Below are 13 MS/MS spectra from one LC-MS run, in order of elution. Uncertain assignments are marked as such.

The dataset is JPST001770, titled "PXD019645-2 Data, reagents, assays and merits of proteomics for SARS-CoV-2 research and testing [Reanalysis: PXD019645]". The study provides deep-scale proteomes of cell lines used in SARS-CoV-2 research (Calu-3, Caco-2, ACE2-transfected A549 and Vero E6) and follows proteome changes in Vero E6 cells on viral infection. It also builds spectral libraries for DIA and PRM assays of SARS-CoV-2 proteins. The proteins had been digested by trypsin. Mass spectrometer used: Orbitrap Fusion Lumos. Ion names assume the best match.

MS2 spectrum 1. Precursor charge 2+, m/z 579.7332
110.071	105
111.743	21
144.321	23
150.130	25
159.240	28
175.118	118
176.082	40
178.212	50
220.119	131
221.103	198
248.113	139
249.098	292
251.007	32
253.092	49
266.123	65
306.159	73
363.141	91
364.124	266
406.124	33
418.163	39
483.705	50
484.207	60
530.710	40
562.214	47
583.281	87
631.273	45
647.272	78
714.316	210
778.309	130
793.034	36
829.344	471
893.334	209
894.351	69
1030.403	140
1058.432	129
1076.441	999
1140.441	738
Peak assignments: y1 +R at 175.118; y2 +M at 306.159; y5 +GHM[Oxidation] at 647.272; y6 +M at 778.309; y7 +D at 893.334; y8 +H at 1030.403; b2 +QH at 266.123; y6-CH4SO at 714.316; y7-CH4SO at 829.344; b2-H2O at 248.113; b2-NH3 at 249.098; b3-H2O at 363.141; b3-NH3 at 364.124; H immonium at 110.071
Proposed peptide: QHDMGHM[Oxidation]MR - favoured; QHDM[Oxidation]GHMMR - outside chance; QHDMGHMM[Oxidation]R - outside chance

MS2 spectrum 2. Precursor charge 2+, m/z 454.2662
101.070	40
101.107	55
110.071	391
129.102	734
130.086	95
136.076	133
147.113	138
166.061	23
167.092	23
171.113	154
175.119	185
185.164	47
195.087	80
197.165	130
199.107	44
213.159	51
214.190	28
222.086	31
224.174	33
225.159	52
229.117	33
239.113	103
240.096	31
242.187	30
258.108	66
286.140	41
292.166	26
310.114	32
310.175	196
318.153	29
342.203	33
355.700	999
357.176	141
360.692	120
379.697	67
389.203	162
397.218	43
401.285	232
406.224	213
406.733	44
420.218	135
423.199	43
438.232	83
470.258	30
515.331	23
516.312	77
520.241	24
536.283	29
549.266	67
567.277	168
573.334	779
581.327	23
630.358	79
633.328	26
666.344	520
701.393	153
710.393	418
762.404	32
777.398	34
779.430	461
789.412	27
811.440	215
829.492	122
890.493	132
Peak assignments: y1 +K at 147.113; y2 +Y at 310.175; y3 +Q at 438.232; y4 +E at 567.277; y5 +V at 666.344; y6 +L at 779.430; b2 +KL at 242.187; y1-H2O at 129.102; y1-NH3 at 130.086; y2-H2O at 292.166; y4-H2O at 549.266; y6-NH3 at 762.404; b2-H2O at 224.174; b2-NH3 at 225.159; b5-NH3 at 581.327; a1 at 101.107; a2 at 214.190; internal-LVE at 342.203; internal-VEQ at 357.176; internal-LVEQ at 470.258; internal-VEQY at 520.241; Q immonium at 101.070; Y immonium at 136.076
Proposed peptide: KLVEQYK - secure

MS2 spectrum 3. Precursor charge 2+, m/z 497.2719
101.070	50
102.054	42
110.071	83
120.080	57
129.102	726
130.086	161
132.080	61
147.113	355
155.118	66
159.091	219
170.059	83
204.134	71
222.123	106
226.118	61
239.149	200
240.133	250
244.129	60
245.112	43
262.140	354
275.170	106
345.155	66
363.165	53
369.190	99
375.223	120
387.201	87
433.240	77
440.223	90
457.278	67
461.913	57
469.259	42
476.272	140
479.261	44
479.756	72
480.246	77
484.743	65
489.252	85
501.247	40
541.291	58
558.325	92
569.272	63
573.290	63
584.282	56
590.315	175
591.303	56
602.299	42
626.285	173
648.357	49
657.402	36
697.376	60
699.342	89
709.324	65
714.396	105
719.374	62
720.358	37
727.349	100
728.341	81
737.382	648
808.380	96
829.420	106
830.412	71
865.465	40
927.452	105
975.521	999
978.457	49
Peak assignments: y1 +K at 147.113; y2 +D at 262.140; y3 +L at 375.223; y4 +T at 476.272; y5 +N at 590.315; y6 +F at 737.382; y6++ at 369.190; y7 +K at 865.465; y7++ at 433.240; y1-H2O at 129.102; y1-NH3 at 130.086; y2-H2O at 244.129; y2-NH3 at 245.112; y5-NH3 at 573.290; y6-H2O at 719.374; y6-NH3 at 720.358; b2-H2O at 239.149; b2-NH3 at 240.133; b3-NH3 at 387.201; b4-NH3 at 501.247; b5-NH3 at 602.299; b6-H2O at 714.396; b7-H2O at 829.420; b7-NH3 at 830.412; a1 at 101.070; internal-FNT-H2O at 345.155; internal-FNT at 363.165; F immonium at 120.080
Proposed peptide: QKFNTLDK - secure

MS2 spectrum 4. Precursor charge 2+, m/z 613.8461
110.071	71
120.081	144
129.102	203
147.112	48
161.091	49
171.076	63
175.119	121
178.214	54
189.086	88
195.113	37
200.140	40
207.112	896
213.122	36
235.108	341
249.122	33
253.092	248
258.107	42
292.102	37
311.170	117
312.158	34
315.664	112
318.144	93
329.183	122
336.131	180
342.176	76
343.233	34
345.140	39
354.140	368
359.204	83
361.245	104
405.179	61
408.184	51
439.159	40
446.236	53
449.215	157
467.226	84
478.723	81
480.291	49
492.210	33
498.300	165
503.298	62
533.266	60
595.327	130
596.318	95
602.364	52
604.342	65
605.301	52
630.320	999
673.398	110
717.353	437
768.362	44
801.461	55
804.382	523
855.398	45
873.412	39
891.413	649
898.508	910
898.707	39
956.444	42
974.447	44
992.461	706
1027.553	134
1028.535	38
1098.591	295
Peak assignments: y1 +R at 175.119; y4 +QSL at 503.298; y5 +V at 602.364; y6 +A at 673.398; y7 +Q at 801.461; y8 +P at 898.508; y9 +E at 1027.553; y10 +A at 1098.591; b2 +KA at 200.140; b3 +E at 329.183; b3-H2O at 311.170; b3-NH3 at 312.158
Proposed peptide: KAEPQAVQSLR - secure

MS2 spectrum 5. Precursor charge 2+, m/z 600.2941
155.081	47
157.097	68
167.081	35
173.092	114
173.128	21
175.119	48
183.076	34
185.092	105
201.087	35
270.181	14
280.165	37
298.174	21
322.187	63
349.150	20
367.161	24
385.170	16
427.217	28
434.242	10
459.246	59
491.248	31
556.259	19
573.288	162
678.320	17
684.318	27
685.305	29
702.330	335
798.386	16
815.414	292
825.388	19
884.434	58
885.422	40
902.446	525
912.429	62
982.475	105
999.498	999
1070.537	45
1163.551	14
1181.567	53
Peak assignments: y1 +R at 175.119; y2 +F at 322.187; y3 +H at 459.246; y4 +N at 573.288; y5 +E at 702.330; y6 +I at 815.414; y7 +S at 902.446; y8 +P at 999.498; y9 +A at 1070.537; b2 +EA at 201.087; b4 +PS at 385.170; y4-NH3 at 556.259; y5-H2O at 684.318; y5-NH3 at 685.305; y6-NH3 at 798.386; y7-H2O at 884.434; y7-NH3 at 885.422; y8-NH3 at 982.475; y8-H2O++ at 491.248; b2-H2O at 183.076; b4-H2O at 367.161; a2 at 173.092; internal-PS-CO at 157.097; internal-PS-H2O at 167.081; internal-PS at 185.092; internal-PSI-H2O at 280.165; internal-PSI at 298.174; internal-PSIE at 427.217; internal-PSIENH at 678.320
Proposed peptide: EAPSIENHFR - secure

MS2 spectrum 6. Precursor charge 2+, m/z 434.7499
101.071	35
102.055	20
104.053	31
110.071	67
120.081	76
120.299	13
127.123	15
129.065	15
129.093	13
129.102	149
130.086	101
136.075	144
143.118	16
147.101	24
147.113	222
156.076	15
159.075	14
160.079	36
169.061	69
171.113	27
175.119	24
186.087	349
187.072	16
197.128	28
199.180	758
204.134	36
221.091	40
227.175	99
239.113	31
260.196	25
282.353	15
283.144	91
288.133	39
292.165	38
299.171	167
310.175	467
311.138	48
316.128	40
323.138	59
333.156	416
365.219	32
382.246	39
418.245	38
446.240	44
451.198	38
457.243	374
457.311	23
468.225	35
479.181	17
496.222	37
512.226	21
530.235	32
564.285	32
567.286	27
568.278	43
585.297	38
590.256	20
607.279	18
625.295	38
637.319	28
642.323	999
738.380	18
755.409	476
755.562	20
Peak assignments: y1 +K at 147.113; y2 +Y at 310.175; y3 +F at 457.243; y4 +Q at 585.297; y5 +G at 642.323; y6 +L at 755.409; b2 +LL at 227.175; y1-H2O at 129.102; y1-NH3 at 130.086; y2-H2O at 292.165; y4-NH3 at 568.278; y5-NH3 at 625.295; y6-NH3 at 738.380; a2 at 199.180; internal-LG-CO at 143.118; internal-LG at 171.113; internal-GQ at 186.087; internal-FY-CO at 283.144; internal-LGQ at 299.171; internal-FY at 311.138; internal-GQF at 333.156; internal-LGQF at 446.240; Q immonium at 101.071; F immonium at 120.081; Y immonium at 136.075
Proposed peptide: LLGQFYK - secure

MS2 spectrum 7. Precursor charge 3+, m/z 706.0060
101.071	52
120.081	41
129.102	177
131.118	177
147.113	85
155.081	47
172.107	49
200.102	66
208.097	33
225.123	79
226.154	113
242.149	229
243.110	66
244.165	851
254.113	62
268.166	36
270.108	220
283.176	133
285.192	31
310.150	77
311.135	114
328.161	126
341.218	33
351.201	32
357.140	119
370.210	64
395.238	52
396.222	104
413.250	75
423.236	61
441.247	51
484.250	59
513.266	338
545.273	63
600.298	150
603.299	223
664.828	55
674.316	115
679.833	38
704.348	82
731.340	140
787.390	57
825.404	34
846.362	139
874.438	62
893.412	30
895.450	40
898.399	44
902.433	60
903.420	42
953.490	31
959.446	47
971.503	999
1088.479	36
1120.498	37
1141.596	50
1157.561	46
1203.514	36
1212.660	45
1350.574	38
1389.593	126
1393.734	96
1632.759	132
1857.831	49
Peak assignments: y1 +K at 147.113; y2 +P at 244.165; y5 +PGD at 513.266; y6 +S at 600.298; y7 +M at 731.340; y8 +D at 846.362; y9 +L at 959.446; y10 +E at 1088.479; y11 +D at 1203.514; y12 +F at 1350.574; y15 +PGK at 1632.759; b2 +LQ at 242.149; b3 +Q at 370.210; b4 +N at 484.250; b10 at 1157.561; y1-H2O at 129.102; y2-H2O at 226.154; y17-NH3 at 1857.831; b2-NH3 at 225.123; internal-PGD at 270.108; internal-PGK at 283.176; internal-SPGD at 357.140; internal-PGKFD at 545.273; internal-PGKFDE at 674.316; Q immonium at 101.071; F immonium at 120.081
Proposed peptide: LQQNPGKFDELDMSPGDPK - secure

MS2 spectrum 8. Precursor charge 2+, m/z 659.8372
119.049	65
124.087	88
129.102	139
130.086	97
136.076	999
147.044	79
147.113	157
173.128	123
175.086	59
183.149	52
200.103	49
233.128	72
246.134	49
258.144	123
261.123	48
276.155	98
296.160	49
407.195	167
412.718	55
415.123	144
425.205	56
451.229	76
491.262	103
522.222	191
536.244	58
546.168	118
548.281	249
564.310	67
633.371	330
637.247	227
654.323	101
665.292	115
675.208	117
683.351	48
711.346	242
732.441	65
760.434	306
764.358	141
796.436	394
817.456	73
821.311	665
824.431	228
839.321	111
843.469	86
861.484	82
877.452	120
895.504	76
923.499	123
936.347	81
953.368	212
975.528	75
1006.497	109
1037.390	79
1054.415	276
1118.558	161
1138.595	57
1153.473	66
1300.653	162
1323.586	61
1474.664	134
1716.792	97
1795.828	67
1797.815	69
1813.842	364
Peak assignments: y1 +K at 147.113; y6 at 536.244; y7 +E at 665.292; y8 +V at 764.358; y9 +L at 877.452; y10 +E at 1006.497; b2 +QA at 200.103; y1-H2O at 129.102; y1-NH3 at 130.086; b3-NH3 at 296.160; b4-NH3 at 425.205
Proposed peptide: QAIELVESGGMGK - probable

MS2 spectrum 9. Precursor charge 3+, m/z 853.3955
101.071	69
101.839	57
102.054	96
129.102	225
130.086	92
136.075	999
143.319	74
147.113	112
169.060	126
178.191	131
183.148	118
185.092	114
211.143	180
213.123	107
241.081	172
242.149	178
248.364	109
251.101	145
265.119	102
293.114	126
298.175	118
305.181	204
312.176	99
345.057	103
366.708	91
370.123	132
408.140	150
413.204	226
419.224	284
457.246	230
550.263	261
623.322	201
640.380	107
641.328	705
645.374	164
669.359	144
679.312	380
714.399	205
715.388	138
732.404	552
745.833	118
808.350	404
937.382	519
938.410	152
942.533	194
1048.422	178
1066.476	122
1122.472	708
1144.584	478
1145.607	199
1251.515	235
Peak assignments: y1 +K at 147.113; y3 +GT at 305.181; y4 +N at 419.224; y5 +M at 550.263; y6 +E at 679.312; y7 +E at 808.350; y8 +E at 937.382; y10 +GQ at 1122.472; y11 +E at 1251.515; b5 at 645.374; b6 +S at 732.404; b6++ at 366.708; b8 +PL at 942.533; b10 +SD at 1144.584; y1-H2O at 129.102; y1-NH3 at 130.086; y9-NH3 at 1048.422; b6-H2O at 714.399; b6-NH3 at 715.388; internal-PL-CO at 183.148; internal-SP at 185.092; internal-PL at 211.143; internal-LQ at 242.149; internal-YE-CO at 265.119; internal-YE at 293.114; internal-SPL at 298.175; internal-DYE at 408.140; internal-PLSD at 413.204; Q immonium at 101.071; E immonium at 102.054; Y immonium at 136.075
Proposed peptide: KLQQFSPLSDYEGQEEEMNGTK - secure

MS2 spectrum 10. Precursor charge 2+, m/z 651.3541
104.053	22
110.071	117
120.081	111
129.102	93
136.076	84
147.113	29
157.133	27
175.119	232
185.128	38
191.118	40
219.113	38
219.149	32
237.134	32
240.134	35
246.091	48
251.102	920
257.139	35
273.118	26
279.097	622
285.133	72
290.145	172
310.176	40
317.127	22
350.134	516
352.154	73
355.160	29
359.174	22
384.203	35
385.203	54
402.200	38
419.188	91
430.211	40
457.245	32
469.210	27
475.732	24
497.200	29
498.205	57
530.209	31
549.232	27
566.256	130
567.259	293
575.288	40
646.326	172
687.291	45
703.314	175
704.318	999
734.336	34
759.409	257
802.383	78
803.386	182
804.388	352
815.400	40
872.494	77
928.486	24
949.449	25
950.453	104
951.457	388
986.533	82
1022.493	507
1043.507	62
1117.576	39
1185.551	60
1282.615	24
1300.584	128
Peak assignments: y1 +R at 175.119; y5 at 575.288; y6 +A at 646.326; y7 +L at 759.409; y8 +I at 872.494; y9 +N at 986.533; y10 +M at 1117.576; b2 +LA at 185.128; b4 +MN at 430.211; a2 at 157.133; M immonium at 104.053
Proposed peptide: LAMNILAQNASR - probable

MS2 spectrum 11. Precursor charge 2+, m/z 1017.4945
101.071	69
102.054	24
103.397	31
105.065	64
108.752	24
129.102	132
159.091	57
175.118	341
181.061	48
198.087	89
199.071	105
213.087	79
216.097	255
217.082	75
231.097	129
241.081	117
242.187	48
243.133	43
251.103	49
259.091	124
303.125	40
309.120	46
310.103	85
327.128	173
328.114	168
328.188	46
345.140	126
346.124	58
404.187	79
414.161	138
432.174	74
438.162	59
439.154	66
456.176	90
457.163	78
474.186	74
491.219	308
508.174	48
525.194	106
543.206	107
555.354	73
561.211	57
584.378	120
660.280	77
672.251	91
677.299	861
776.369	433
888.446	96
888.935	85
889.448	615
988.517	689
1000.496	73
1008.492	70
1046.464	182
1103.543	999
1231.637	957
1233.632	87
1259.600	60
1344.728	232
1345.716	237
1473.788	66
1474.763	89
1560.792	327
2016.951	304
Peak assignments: y1 +R at 175.118; y3 +ND at 404.187; y4 +S at 491.219; y5 +W at 677.299; y6 +V at 776.369; y7 +L at 889.448; y8 +V at 988.517; y9 +D at 1103.543; y10 +K at 1231.637; y11 +I at 1344.728; y13 +SE at 1560.792; y15++ +SQ at 888.446; b2 +EE at 259.091; b3 +S at 346.124; b4 +Q at 474.186; b5 +S at 561.211; b9 at 1046.464; y5-NH3 at 660.280; b2-H2O at 241.081; b3-H2O at 328.114; b4-H2O at 456.176; b5-H2O at 543.206; b6-H2O at 672.251; a1 at 102.054; a2 at 231.097; precursor-H2O++ at 1008.492; internal-SQ-H2O at 198.087; internal-ES-H2O at 199.071; internal-SQ at 216.097; internal-ES at 217.082; internal-IK at 242.187; internal-EI at 243.133; internal-ESQ-H2O at 327.128; internal-DVL at 328.188; internal-ESQ at 345.140; internal-ESQS at 432.174; Q immonium at 101.071; W immonium at 159.091
Proposed peptide: EESQSEIKDVLVWSNDR - secure

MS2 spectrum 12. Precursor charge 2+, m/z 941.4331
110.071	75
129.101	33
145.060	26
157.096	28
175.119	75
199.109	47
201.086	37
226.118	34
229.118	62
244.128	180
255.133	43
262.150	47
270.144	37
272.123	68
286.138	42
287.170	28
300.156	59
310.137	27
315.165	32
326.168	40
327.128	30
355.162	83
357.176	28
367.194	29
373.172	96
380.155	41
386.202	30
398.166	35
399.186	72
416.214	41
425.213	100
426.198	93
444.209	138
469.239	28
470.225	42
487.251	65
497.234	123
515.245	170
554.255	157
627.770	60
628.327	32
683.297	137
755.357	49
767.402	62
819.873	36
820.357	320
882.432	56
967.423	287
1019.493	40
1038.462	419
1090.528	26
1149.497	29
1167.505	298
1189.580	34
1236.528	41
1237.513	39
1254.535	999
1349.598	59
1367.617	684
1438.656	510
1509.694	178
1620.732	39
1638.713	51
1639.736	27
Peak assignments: y1 +R at 175.119; y2 +S at 262.150; y3 +Y at 425.213; y4 +E at 554.255; y5 +E at 683.297; y6 +H at 820.357; y7 +F at 967.423; y8 +A at 1038.462; y9 +E at 1167.505; y10 +S at 1254.535; y10++ at 627.770; y11 +L at 1367.617; y12 +A at 1438.656; y13 +A at 1509.694; y13++ at 755.357; y14++ +E at 819.873; b2 +SG at 145.060; b3 +V at 244.128; b4 +E at 373.172; b5 +A at 444.209; b6 +A at 515.245; b7 +L at 628.327; y9-H2O at 1149.497; y10-H2O at 1236.528; y10-NH3 at 1237.513; y11-H2O at 1349.598; b3-H2O at 226.118; b4-H2O at 355.162; b5-H2O at 426.198; b6-H2O at 497.234; a5 at 416.214; a6 at 487.251; internal-GV-CO at 129.101; internal-GV at 157.096; internal-EA at 201.086; internal-VE at 229.118; internal-EAA at 272.123; internal-GVE at 286.138; internal-VEA at 300.156; internal-GVEA at 357.176; H immonium at 110.071
Proposed peptide: SGVEAALSEAFHEEYSR - secure

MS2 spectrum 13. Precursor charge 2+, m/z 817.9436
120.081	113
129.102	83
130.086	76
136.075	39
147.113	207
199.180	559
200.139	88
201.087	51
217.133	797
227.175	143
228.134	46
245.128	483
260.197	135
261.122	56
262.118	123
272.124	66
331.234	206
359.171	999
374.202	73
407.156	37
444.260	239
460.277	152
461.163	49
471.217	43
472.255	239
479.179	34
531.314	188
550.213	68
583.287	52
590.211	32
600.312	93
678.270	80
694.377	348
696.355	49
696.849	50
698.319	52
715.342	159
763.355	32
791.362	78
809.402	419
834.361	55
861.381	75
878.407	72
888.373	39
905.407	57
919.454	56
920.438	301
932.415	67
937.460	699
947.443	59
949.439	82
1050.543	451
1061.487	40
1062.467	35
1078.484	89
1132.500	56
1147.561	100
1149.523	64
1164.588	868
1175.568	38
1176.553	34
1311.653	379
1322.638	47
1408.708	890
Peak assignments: y1 +K at 147.113; y2 +L at 260.197; y3 +A at 331.234; y4 +E at 460.277; y5 +A at 531.314; y6 +Y at 694.377; y7 +D at 809.402; y8 +Q at 937.460; y9 +I at 1050.543; y10 +N at 1164.588; y11 +F at 1311.653; y12 +P at 1408.708; b2 +II at 227.175; y1-H2O at 129.102; y1-NH3 at 130.086; y8-H2O at 919.454; y8-NH3 at 920.438; y10-NH3 at 1147.561; a2 at 199.180; internal-NI-CO at 200.139; internal-AE at 201.087; internal-PF-CO at 217.133; internal-NI at 228.134; internal-PF at 245.128; internal-FN at 262.118; internal-AEA at 272.124; internal-PFN at 359.171; internal-QDY at 407.156; internal-NIQD at 471.217; internal-IPFN at 472.255; internal-DYAE at 479.179; internal-PFNIQ at 600.312; internal-PFNIQD at 715.342; F immonium at 120.081; Y immonium at 136.075
Proposed peptide: IIPFNIQDYAEALK - secure